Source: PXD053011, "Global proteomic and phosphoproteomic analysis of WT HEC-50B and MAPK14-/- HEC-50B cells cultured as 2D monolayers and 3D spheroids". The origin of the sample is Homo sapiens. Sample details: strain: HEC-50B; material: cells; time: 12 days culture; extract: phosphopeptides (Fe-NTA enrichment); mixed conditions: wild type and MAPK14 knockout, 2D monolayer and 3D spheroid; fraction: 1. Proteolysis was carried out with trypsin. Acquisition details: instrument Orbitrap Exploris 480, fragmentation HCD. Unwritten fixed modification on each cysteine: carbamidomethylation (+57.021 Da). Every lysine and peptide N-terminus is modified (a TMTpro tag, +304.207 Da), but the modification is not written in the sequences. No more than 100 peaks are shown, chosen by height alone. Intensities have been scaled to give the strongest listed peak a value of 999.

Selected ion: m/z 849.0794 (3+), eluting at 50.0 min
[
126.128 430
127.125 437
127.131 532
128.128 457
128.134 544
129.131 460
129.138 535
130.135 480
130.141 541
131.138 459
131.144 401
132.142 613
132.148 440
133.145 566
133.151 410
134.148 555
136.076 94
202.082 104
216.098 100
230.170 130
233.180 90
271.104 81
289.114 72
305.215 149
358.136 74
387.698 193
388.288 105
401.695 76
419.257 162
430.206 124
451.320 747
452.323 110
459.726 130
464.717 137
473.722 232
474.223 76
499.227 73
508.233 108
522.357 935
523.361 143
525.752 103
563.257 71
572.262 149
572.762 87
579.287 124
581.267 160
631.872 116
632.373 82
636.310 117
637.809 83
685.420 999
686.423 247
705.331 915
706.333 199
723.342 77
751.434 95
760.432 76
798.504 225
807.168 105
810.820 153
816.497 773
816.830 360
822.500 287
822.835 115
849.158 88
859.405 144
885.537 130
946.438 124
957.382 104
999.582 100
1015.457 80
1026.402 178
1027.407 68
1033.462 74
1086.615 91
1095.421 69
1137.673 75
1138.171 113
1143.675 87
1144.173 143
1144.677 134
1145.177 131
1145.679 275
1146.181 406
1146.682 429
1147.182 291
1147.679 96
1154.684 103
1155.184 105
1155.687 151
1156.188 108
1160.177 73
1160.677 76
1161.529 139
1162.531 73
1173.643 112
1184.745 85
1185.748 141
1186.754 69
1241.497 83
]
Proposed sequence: NCGS(+79.97)PGSSQLSSNSLYAK, secure, 99%
Modified residues: phosphorylation on S4; Precursor mass error: -0.5 ppm; Share of listed intensity explained: 66%; Cleavages seen: 12 of 17; Protein: HMG box-containing protein 1 (HBP1, O60381); Species: Homo sapiens; Observed mass: 2544.216 Da; Residues whose order the peaks leave open: S4-G6, S7-L10
Peak annotations: [(126.128, "reporter ion"), (127.125, "reporter ion"), (127.131, "reporter ion"), (128.128, "reporter ion"), (128.134, "reporter ion"), (129.131, "reporter ion"), (129.138, "reporter ion"), (130.135, "reporter ion"), (130.141, "reporter ion"), (131.138, "reporter ion"), (131.144, "reporter ion"), (132.142, "reporter ion"), (132.148, "reporter ion"), (133.145, "reporter ion"), (133.151, "reporter ion"), (134.148, "reporter ion"), (136.076, "imm Y"), (202.082, "internal-SN"), (216.098, "internal-SQ"), (271.104, "internal-SSN-H2O"), (289.114, "internal-SSN"), (305.215, "whole tag"), (419.257, "b1"), (451.320, "y1"), (452.323, "y1 isotope"), (522.357, "y2"), (523.361, "y2 isotope"), (579.287, "b2"), (636.310, "b3"), (685.420, "y3"), (686.423, "y3 isotope"), (705.331, "b4-H3PO4"), (706.333, "b4-H3PO4 isotope"), (798.504, "y4"), (859.405, "b6-H3PO4"), (885.537, "y5"), (946.438, "b7-H3PO4"), (957.382, "b6"), (999.582, "y6"), (1026.402, "b7-H2O"), (1027.407, "b7-H2O isotope"), (1033.462, "b8-H3PO4"), (1086.615, "y7"), (1161.529, "b9-H3PO4"), (1162.531, "b9-H3PO4 isotope"), (1173.643, "y8"), (1241.497, "b9-H2O")]